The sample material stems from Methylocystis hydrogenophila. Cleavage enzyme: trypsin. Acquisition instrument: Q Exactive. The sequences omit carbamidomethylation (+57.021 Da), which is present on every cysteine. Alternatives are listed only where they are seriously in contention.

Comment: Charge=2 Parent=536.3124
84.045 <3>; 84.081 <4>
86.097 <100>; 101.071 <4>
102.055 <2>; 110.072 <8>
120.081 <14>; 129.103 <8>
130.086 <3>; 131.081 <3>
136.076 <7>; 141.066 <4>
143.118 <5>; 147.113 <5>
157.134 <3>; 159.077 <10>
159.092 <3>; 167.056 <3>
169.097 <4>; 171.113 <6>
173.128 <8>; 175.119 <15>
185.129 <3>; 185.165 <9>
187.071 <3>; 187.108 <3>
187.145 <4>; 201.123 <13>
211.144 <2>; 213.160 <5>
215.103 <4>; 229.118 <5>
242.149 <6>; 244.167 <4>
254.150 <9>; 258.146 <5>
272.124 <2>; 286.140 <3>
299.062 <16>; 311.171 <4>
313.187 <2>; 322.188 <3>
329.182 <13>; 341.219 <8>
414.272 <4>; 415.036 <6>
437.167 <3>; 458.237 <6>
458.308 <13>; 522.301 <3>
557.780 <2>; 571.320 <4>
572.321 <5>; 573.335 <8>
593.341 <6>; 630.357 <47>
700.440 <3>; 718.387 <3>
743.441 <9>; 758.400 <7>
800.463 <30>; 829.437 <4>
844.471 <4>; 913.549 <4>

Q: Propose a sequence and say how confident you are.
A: ASLGIGDGLLR - 0.99

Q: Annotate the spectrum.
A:
  86.097 Imm-L/I
  131.081 a2
  141.066 b2-H2O
  143.118 internal LG-CO
  159.077 b2
  171.113 internal LG
  173.128 internal SL-CO
  175.119 y1
  201.123 internal SL
  244.167 a3
  254.150 b3-H2O
  258.146 internal SLG
  286.140 internal IGD
  311.171 b4-H2O
  329.182 b4
  341.219 internal LGIG
  458.308 y4
  573.335 y5
  630.357 y6
  743.441 y7
  800.463 y8
  913.549 y9

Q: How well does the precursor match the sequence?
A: Referenced to the computed m/z of 536.3115, the error is +1.7 ppm.

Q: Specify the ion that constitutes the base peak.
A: What appears at m/z 86.097 is Imm-L/I, namely the immonium ion of leucine or isoleucine.